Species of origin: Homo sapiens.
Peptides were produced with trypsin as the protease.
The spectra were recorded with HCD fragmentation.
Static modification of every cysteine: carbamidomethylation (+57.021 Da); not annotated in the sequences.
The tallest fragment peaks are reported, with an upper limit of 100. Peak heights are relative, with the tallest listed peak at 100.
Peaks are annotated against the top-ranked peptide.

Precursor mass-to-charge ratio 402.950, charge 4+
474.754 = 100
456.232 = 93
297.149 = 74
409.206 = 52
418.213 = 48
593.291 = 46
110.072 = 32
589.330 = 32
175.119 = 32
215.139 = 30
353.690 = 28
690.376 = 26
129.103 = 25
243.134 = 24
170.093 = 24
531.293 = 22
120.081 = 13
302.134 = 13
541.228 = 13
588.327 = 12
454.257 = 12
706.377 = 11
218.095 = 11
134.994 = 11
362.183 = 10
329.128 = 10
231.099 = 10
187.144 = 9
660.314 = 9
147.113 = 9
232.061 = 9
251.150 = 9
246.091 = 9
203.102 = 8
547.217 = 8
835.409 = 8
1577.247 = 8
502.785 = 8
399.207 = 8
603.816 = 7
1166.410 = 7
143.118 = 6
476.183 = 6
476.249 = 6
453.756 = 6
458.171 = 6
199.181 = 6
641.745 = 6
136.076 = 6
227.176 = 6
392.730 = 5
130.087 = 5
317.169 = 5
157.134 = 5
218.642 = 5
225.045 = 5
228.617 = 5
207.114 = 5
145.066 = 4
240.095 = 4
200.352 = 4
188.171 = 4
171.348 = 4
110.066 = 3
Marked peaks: H immonium 110.072, y1 175.119, internal-LL-CO 199.181, internal-TE-CO 203.102, internal-LE-CO 215.139, a2 218.095, internal-LL 227.176, y4^2 228.617, internal-TE 231.099, internal-LE 243.134, b2 246.091, internal-LH 251.150, y5^2 297.149, internal-TEA 302.134, b3-H2O 329.128, y6^2 353.690, y3 399.207, y7-H2O^2 409.206, y7^2 418.213, y4 456.232, b4-H2O 458.171, y8^2 474.754, b4 476.183, y9^2 531.293, b5 547.217, y5 593.291, y6 706.377, y7 835.409
Top hit: NMTEALLELHGHSR via the M+1 peak - 90%
Modified residues: none | Molecular formula: C67H110N22O22S | Theoretical neutral mass: 1606.7886 Da | Protein match: Coronin-2B (CORO2B, Q9UQ03) | Location: 125-138 | Taxon: Homo sapiens | Stretches of unproven order: N1-M2, T3-E4, H12-S13